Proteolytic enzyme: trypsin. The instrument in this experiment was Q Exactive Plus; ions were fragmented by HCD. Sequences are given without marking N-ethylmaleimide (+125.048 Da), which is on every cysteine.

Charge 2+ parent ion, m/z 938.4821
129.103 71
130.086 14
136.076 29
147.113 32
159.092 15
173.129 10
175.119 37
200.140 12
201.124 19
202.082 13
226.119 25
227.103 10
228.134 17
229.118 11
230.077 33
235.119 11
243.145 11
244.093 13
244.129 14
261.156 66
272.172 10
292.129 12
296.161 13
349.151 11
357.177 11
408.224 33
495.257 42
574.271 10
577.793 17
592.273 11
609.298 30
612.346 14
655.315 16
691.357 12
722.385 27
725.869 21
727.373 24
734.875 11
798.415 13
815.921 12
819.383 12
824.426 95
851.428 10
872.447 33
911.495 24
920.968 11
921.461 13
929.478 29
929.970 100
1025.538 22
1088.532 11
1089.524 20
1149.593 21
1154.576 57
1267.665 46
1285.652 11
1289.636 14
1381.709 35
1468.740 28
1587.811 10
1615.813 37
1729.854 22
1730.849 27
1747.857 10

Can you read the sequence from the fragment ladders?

The precursor at m/z 938.4821 with charge 2+ has a neutral mass of 1874.950 Da.

y ladder (C-terminus first), start = water + proton (19.018):
y1 147.113: +128.095 = K
y2 261.156: +114.043 = N
y3 408.224: +147.068 = F
y4 495.257: +87.033 = S
y5 609.298: +114.041 = N
y6 722.385: +113.087 = L/I
y7 851.428: +129.043 = E
y? 1149.593: +298.165 = an unread stretch
Spacing between the final y ion and MH+: 726.36 = an unread stretch

The b series goes from the N-terminus, and its starting value is a proton (1.007):
b2 229.118: +228.111 = a gap (could be D + L/I, or E + V, or M + P, in either order)
b? 612.346: +383.228 = an unread stretch
b? 727.373: +115.027 = D
b? 798.415: +71.042 = A
b? 911.495: +113.080 = L/I
b? 1025.538: +114.043 = N
b? 1154.576: +129.038 = E
b? 1267.665: +113.089 = L/I
b? 1381.709: +114.044 = N
b? 1468.740: +87.031 = S
b? 1615.813: +147.073 = F
b? 1729.854: +114.041 = N
The gap from the last b ion to the whole peptide (MH+, less water) is 128.09, which corresponds to K

That gives [228.111 Da][383.228 Da]DALNELNSFNK; these steps do not settle the rest. Leu and Ile weigh the same, so both are written L.

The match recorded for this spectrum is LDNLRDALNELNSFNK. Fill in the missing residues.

LD weighs 228.111, for the gap of 228.111.
NLR weighs 383.228, for the gap of 383.228.
Total: 1874.949 Da calculated, 1874.950 Da from the precursor.

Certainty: 99%
Peak identities:
- p-NH3++, 929.970
- y14++, 824.426
- y1-H2O, 129.103
- y2, 261.156
- b10, 1154.576
- b11, 1267.665
- y4, 495.257
- b14, 1615.813
- b12, 1381.709
- y3, 408.224
- internal-DN, 230.077
- y1, 147.113
- y5, 609.298
- p-H2O++, 929.478
- b13, 1468.740
- y6, 722.385
- b15 isotope, 1730.849
- b6, 727.373
- b8, 911.495
- b15, 1729.854
- b9, 1025.538
- b13-H2O++, 725.869
- y10, 1149.593
- a2, 201.124
- internal-NL, 228.134
- b10++, 577.793
- y1-NH3, 130.086
- y2-NH3, 244.129
- b5, 612.346
- internal-NS, 202.082
- b7, 798.415
- internal-NE, 244.093
- b12++, 691.357
- y14-NH3++, 815.921
- internal-NL-CO, 200.140
- b2, 229.118
- internal-LNE, 357.177
- internal-NSF, 349.151
- y2-H2O, 243.145
- b13++, 734.875
- y5-NH3, 592.273
- a14, 1587.811
- y7, 851.428